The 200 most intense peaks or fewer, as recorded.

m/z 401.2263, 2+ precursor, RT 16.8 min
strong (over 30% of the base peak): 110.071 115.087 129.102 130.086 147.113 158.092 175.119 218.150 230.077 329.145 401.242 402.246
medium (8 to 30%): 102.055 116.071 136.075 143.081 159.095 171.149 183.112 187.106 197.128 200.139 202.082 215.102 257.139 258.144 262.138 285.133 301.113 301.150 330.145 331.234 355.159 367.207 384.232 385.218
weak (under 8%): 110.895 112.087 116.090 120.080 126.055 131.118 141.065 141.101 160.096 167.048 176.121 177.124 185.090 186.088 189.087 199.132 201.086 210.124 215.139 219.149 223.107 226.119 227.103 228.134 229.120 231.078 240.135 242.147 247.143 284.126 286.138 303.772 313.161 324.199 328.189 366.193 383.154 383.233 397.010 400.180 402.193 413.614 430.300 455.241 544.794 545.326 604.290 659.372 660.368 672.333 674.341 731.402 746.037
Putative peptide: AANDVIAK
Reliability: 99%
Other contenders: none
Mods: none | Molecular formula: C34H60N10O12 | Precursor mass error: -1.5 ppm | Intensity explained: 34% | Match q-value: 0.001 | Protein match: Short stop, isoform H (shot, A1Z9J3) | Protein positions: 7260-7267 | Neutral mass: 800.438 Da
Marked peaks: a2 at 115.087, NDV internal at 329.145, y1-H2O at 129.102, y1 at 147.113, y2 at 218.150, y1-NH3 at 130.086, b2 at 143.081, y3 at 331.234, AND internal at 301.113, y2-H2O at 200.139, NDV internal 13C at 330.145, y4 at 430.300, y5 at 545.326, y6 at 659.372, ANDV internal at 400.180, a2 13C at 116.090, DVI internal at 328.189

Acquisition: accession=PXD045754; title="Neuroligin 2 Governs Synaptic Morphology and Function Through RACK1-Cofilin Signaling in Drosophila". Sample species: Drosophila melanogaster. Recorded for this sample: extract: affinity pull-down. Enzymatic digestion was performed using trypsin. Run on Q Exactive, fragmented with HCD.